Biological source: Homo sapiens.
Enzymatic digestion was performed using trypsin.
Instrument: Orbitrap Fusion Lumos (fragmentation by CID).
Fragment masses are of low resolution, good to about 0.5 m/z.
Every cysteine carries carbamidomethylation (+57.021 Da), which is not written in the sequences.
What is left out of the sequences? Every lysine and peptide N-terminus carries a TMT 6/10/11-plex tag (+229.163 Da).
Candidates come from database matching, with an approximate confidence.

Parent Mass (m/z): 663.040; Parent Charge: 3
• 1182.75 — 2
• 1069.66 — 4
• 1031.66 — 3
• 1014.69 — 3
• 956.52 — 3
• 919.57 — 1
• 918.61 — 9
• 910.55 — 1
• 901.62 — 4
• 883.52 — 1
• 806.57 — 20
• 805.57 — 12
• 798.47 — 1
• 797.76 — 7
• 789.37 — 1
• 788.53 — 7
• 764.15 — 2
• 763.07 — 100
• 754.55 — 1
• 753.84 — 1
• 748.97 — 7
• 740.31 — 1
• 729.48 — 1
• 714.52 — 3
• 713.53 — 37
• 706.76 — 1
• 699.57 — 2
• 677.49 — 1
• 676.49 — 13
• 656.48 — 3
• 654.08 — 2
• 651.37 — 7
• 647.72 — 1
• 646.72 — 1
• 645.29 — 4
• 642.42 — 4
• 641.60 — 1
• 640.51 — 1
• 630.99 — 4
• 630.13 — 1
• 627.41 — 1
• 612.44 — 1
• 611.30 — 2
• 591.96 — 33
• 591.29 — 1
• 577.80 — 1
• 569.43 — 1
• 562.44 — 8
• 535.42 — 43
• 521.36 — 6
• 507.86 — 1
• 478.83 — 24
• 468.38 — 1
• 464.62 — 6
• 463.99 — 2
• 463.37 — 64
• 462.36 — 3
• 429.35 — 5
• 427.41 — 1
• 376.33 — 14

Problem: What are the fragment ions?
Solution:
y1 376.33
b5²⁺ 429.35
y2 463.37
b6²⁺ 478.83
b7²⁺ 535.42
y3 562.44
b8²⁺ 591.96
b9²⁺ 656.48
y4 676.49
y4 iso1 677.49
b10²⁺ 713.53
b11²⁺ 763.07
y5-NH3 788.53
y5-NH3 iso1 789.37
y5 805.57
b12²⁺ 806.57
y6-NH3 901.62
y6 918.61
y6 iso1 919.57
b6 956.52
y7-NH3 1014.69
y7 1031.66
b7 1069.66
b8 1182.75

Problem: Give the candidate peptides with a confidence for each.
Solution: THTCQVIIENVSK
Conf.: high
Alternatives: none found

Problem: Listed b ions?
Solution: b5, b6, b7, b8, b9, b10, b11 and b12.

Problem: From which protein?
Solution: Zinc finger protein 280C (ZNF280C, Q8ND82), residues 711 to 723.